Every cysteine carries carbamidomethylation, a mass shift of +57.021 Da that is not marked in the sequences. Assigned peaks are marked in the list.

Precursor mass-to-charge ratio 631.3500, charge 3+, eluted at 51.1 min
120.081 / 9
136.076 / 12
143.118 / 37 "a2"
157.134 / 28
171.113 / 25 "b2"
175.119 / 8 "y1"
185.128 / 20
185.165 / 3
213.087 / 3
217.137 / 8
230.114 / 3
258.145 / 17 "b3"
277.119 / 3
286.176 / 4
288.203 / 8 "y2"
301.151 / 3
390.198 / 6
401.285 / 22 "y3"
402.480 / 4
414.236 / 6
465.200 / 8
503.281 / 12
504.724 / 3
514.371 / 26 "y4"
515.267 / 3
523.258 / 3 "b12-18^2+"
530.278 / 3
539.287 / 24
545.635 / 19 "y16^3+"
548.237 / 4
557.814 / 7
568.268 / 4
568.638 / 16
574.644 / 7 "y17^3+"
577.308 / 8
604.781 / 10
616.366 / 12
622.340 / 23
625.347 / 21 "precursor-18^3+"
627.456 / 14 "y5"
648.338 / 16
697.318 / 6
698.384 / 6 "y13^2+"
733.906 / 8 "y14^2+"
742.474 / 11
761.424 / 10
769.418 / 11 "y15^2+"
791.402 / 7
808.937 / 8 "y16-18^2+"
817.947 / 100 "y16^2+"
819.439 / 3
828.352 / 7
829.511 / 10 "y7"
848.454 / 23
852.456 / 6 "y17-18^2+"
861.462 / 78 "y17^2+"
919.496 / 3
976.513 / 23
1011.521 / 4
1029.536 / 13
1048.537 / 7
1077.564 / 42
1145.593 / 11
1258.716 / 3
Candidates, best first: {"GLSPAAHLGDGSSDLILIR": "90%"}
PTMs: none
Share of listed intensity explained: 50%
Protein match: Ceramide kinase (CERK, Q8TCT0)
Position in protein: 406-424
Observed mass: 1891.028 Da
Order not fixed by the main ion series: G1-L2, H7-S12, S13-D14

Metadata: The sample under study is from Homo sapiens. Cleaved with trypsin. How were the ions fragmented? By HCD.